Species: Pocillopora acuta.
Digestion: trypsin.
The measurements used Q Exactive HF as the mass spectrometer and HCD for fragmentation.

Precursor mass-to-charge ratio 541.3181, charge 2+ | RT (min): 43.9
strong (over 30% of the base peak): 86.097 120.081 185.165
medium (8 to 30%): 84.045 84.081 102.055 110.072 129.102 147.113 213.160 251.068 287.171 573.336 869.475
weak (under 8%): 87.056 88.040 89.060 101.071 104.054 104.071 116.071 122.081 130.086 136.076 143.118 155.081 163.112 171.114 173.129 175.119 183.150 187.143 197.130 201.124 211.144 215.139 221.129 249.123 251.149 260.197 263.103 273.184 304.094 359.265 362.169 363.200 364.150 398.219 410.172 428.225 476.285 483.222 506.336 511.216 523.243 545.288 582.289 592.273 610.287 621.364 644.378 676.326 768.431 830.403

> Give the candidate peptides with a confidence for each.
VITFDFVIK (99%)

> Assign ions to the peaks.
imm(K-NH3) at 84.081, imm(L/I) at 86.097, imm(D) at 88.040, imm(F) at 120.081, y1-H2O at 129.102, y1-NH3 at 130.086, y1 at 147.113, a2 at 185.165, int IT-CO at 187.143, int IT-H2O at 197.130, b2 at 213.160, int IT at 215.139, int TF-CO at 221.129, int TF at 249.123, y2 at 260.197, int FD at 263.103, y3 at 359.265, int DFV at 362.169, int TFD at 364.150, int FDF at 410.172, y4 at 506.336, int TFDF at 511.216, y5 at 621.364, y6 at 768.431, y7 at 869.475

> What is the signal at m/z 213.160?
Peak m/z 213.160 -> b2: the first 2 residues (VI), charge 1+.

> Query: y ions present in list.
y1, y2, y3, y4, y5, y6 and y7.

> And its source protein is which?
HYR domain-containing protein (pdam_00019810, A0A3M6TRM7, Pocillopora damicornis), residues 771 to 779; it is shared, with other genes numbering 1.

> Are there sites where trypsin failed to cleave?
No missed sites.